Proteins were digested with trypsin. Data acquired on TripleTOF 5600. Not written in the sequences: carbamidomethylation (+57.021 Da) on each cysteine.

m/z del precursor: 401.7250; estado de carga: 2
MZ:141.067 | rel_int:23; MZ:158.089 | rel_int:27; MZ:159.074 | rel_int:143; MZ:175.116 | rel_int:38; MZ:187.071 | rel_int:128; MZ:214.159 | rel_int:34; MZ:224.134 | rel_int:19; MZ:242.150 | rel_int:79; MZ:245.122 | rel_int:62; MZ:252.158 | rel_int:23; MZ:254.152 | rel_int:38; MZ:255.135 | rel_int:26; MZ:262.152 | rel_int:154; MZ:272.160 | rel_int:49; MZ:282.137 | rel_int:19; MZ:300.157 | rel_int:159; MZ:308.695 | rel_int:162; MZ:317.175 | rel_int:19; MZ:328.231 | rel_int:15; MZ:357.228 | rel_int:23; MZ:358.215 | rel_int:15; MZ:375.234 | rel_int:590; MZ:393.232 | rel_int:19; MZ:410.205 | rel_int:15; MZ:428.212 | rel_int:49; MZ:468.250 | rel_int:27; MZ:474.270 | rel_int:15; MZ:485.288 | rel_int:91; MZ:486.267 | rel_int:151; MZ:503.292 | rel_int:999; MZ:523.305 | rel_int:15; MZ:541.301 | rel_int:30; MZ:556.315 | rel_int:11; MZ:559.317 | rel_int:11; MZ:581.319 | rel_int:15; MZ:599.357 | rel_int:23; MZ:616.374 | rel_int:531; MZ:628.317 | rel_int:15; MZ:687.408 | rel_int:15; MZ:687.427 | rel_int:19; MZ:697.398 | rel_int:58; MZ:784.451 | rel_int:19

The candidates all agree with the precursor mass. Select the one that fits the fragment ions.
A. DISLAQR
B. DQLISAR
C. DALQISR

C
Matched ions (b and y): 2 for A, 2 for B and 11 for C.

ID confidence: high
Peak annotations: a2 = 159.074, y1 = 175.116, b2 = 187.071, int LQ = 242.150, y2-NH3 = 245.122, y2 = 262.152, a3 = 272.160, b3 = 300.157, y5++ = 308.695, y3-H2O = 357.228, y3-NH3 = 358.215, y3 = 375.234, b4-H2O = 410.205, b4 = 428.212, y4-H2O = 485.288, y4-NH3 = 486.267, y4 = 503.292, b5 = 541.301, y5-NH3 = 599.357, y5 = 616.374, y6 = 687.408